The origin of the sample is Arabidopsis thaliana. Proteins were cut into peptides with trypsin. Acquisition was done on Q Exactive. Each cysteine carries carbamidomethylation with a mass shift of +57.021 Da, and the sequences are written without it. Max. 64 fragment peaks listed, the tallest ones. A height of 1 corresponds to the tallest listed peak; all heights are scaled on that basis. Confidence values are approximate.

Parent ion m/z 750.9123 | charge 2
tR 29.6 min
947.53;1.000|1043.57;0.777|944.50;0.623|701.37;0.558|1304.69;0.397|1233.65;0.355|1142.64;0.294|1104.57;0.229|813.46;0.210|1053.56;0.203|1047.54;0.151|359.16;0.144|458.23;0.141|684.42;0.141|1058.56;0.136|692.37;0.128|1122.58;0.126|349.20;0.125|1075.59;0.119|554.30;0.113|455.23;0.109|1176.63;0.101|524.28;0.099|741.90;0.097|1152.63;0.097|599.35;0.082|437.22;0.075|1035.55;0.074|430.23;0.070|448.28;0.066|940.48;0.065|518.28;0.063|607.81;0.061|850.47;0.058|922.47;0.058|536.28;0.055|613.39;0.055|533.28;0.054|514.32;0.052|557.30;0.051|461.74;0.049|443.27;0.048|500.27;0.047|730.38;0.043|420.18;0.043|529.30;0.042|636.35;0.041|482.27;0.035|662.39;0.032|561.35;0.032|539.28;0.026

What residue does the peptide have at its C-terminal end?
Lysine (K)

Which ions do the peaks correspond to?
561.35 y(5)+, 662.39 y(6)+ +T, 850.47 y(8)+ +ST, 947.53 y(9)+ +P, 1075.59 y(10)+ +Q, 1176.63 y(11)+ +T, 1233.65 y(12)+ +G, 1304.69 y(13)+ +A, 701.37 y(14)++ +P, 554.30 b(6)+, 940.48 b(10)+, 1053.56 b(11)+ +L, 1152.63 b(12)+ +V, 1058.56 y(10)-NH3+, 692.37 y(14)-H2O++, 536.28 b(6)-H2O+, 922.47 b(10)-H2O+, 1035.55 b(11)-H2O+, 741.90 parent-H2O++, 455.23 int(PAGTQ), 500.27 int(PSTTL), 599.35 int(PSTTLV)

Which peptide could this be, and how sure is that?
VPAGTQPSTTLVMAK
Conf.: 99%

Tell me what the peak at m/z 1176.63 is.
mz=1176.63; ion=y(11)+; description=the last 11 residues (TQPSTTLVMAK), charge 1+

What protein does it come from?
Chaperone protein dnaJ A6, chloroplastic (DJA6, Q9SJZ7), residues 376 to 390; number of other genes with the same peptide: 7.

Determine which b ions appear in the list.
b6, b10, b11 and b12.

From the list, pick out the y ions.
y5, y6, y8, y9, y10, y11, y12, y13 and y14.